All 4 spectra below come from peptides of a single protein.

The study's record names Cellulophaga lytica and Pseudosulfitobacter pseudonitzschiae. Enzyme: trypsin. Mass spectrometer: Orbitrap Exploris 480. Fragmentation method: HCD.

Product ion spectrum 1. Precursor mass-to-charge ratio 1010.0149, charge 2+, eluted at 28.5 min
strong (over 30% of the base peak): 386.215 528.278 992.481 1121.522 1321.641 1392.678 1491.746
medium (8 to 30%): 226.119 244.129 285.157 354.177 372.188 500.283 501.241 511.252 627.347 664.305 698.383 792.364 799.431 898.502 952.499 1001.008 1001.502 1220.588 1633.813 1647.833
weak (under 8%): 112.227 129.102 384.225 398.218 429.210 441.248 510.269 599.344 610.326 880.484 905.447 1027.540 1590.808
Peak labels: y3+ = 386.215, y4+ = 501.241, y5+ = 664.305, y6+ = 792.364, y7+ = 905.447, y8+ = 992.481, y9+ = 1121.522, y10+ = 1220.588, y11+ = 1321.641, y12+ = 1392.678, y13+ = 1491.746, y14+ = 1590.808, y15+ = 1647.833, y17++ = 952.499, b2+ = 244.129, b3+ = 372.188, b4+ = 429.210, b5+ = 528.278, b6+ = 627.347, b7+ = 698.383, b8+ = 799.431, b9+ = 898.502, b10+ = 1027.540, b15+ = 1633.813, b2-H2O+ = 226.119, b3-H2O+ = 354.177, b5-H2O+ = 510.269, b5-NH3+ = 511.252, b6-NH3+ = 610.326, b9-H2O+ = 880.484, a5+ = 500.283, precursor-H2O++ = 1001.008, precursor-NH3++ = 1001.502, int QGV = 285.157, int QGVV = 384.225
Peptide: DKQGVVATVESIQYDPNR (confidence 0.99)

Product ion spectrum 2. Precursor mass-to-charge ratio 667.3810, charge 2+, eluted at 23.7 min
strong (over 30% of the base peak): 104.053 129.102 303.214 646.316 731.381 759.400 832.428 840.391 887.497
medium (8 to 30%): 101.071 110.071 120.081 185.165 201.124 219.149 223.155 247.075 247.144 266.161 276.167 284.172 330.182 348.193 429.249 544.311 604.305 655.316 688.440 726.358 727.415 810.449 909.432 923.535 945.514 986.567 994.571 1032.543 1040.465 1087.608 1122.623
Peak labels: y2+ = 276.167, y6+ = 646.316, y7+ = 759.400, y8+ = 887.497, y9+ = 986.567, y10+ = 1087.608, y10++ = 544.311, b2+ = 247.144, b3+ = 348.193, b6+ = 688.440, b3-H2O+ = 330.182, b4-H2O+ = 429.249, a2+ = 219.149, Imm-F = 120.081
Peptide: FVTVKLPSGETR (confidence 0.99)
Further peaks fit a co-eluting peptide: HIQFEANMSLTGANADKR, 3+, precursor 668.33. Ions: y2+ = 303.214, b6+ = 726.358, y7+ = 731.381, y8+ = 832.428, y9+ = 945.514, y10+ = 1032.543

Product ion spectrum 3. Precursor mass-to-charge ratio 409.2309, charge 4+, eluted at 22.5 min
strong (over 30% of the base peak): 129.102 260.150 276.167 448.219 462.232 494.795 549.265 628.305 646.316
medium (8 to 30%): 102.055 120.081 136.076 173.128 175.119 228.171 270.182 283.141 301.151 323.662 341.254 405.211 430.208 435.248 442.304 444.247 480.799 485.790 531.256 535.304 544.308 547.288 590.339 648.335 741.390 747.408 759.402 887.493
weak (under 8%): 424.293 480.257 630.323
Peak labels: y1+ = 175.119, y2+ = 276.167, y3+ = 405.211, y4+ = 462.232, y5+ = 549.265, y6+ = 646.316, y6++ = 323.662, y7+ = 759.402, y8+ = 887.493, y8++ = 444.247, y10++ = 544.308, b3+ = 301.151, b4+ = 448.219, b5+ = 547.288, b6+ = 648.335, b7+ = 747.408, b9++ = 494.795, y5-H2O+ = 531.256, y6-H2O+ = 628.305, y7-H2O+ = 741.390, y8-H2O++ = 435.248, y10-H2O++ = 535.304, b3-H2O+ = 283.141, b4-H2O+ = 430.208, b6-H2O+ = 630.323, b9-H2O++ = 485.790, int VK = 228.171, int VKL = 341.254, int TVKL = 442.304, Imm-E = 102.055, Imm-F = 120.081
Peptide: DGKFVTVKLPSGETR (confidence 0.99)

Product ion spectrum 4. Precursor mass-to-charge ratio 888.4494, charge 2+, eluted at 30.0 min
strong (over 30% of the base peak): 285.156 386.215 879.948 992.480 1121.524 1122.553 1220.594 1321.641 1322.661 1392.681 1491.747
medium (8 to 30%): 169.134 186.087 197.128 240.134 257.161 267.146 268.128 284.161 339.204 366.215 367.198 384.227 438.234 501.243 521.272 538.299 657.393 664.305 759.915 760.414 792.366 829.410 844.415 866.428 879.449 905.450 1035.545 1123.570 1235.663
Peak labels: y3+ = 386.215, y4+ = 501.243, y5+ = 664.305, y6+ = 792.366, y7+ = 905.450, y8+ = 992.480, y9+ = 1121.524, y10+ = 1220.594, y11+ = 1321.641, y12+ = 1392.681, y13+ = 1491.747, b2+ = 186.087, b3+ = 285.156, b4+ = 384.227, b3-H2O+ = 267.146, b3-NH3+ = 268.128, b4-H2O+ = 366.215, b4-NH3+ = 367.198, b5-NH3+ = 438.234, b6-H2O+ = 538.299, a3+ = 257.161, precursor-H2O++ = 879.449, precursor-H2O++ isotope = 879.948
Peptide: QGVVATVESIQYDPNR (confidence 0.99)

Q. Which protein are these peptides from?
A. Large ribosomal subunit protein uL2 (rplB, F0REZ5, Cellulophaga lytica).

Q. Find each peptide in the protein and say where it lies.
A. DKQGVVATVESIQYDPNR (70-87), QGVVATVESIQYDPNR (72-87), DGKFVTVKLPSGETR (168-182), FVTVKLPSGETR (171-182).

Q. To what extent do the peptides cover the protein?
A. They account for 33 of the protein's 274 residues (12%).